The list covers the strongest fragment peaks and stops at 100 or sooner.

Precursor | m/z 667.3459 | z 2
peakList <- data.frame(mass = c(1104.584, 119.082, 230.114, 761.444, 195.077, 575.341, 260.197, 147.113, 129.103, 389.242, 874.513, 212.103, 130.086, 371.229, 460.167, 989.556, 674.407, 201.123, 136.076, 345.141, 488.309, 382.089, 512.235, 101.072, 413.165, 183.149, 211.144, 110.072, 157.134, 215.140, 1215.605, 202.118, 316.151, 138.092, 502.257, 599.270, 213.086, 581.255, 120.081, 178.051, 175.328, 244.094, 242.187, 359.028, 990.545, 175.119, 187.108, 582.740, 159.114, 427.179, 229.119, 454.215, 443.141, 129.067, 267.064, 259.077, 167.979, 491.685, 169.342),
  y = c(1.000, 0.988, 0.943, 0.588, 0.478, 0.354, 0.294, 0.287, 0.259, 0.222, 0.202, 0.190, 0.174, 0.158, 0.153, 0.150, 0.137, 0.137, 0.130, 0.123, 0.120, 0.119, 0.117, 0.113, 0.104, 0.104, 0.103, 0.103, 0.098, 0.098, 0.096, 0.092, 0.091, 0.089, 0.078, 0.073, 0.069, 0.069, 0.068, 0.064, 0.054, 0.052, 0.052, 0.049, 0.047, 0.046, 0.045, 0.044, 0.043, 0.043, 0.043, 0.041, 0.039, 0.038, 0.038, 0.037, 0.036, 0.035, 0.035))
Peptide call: TQDDLSVSVELK
Certainty: 99%
Molecular formula: C56H96N14O23
Calculated monoisotopic mass: 1332.6773 Da
Bonds covered: 10 of 11
Protein match: Endoribonuclease YloC (yloC, O34441)
Location: 14-25
Organism: Bacillus subtilis
Observed mass: 1332.677 Da
Ions assigned: 147.113 [y1]; 260.197 [y2]; 389.242 [y3]; 488.309 [y4]; 575.341 [y5]; 674.407 [y6]; 761.444 [y7]; 874.513 [y8]; 989.556 [y9]; 1104.584 [y10]; 230.114 [b2]; 345.141 [b3]; 460.167 [b4]; 129.103 [y1-H2O]; 130.086 [y1-NH3]; 242.187 [y2-H2O]; 371.229 [y3-H2O]; 1215.605 [y11-NH3]; 212.103 [b2-H2O]; 213.086 [b2-NH3]; 443.141 [b4-NH3]; 202.118 [a2]; 159.114 [SV-CO internal]; 187.108 [SV internal]; 201.123 [LS internal]; 229.119 [DL internal]; 244.094 [QD internal]; 316.151 [DLS internal]; 101.072 [imm Q]

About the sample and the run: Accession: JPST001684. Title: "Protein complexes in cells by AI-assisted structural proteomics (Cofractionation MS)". Organism of origin: Bacillus subtilis subsp. subtilis str. 168. Conditions of this sample: strain: 168. The proteins were cleaved with trypsin. Note that the instrument was Q Exactive.